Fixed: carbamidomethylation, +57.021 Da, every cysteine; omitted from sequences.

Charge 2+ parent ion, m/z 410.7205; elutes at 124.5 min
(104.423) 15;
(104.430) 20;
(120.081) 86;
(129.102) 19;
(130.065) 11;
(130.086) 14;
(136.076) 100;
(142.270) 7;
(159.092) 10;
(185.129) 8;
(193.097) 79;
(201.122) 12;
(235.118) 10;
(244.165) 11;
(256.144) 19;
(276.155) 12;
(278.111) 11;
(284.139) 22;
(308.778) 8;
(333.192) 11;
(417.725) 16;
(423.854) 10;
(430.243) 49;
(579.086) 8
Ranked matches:
1. GYGIPWK	0.90
Modifications: none | Formula: C41H57N9O9 | Monoisotopic mass: 819.4279 Da | Error: -1.8 ppm | Matched intensity: 59% | From protein: Energy-dependent translational throttle protein EttA (ettA, A0ABR4RAQ5) | Protein's organism: Bordetella bronchiseptica
Marked peaks:
  333.19 y_2+
  430.24 y_3+
  278.11 b_3+
  129.10 y_1-H2O+
  130.09 y_1-NH3+
  193.10 a_2+
  256.14 int PW-CO
  284.14 int PW
  136.08 Imm-Y
  159.09 Imm-W

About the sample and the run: The sample derives from Bordetella bronchiseptica. Conditions of this sample: material: cells; medium: Stainer-Scholte medium. Proteolysis was carried out with trypsin. Mass spectrometer: Q Exactive.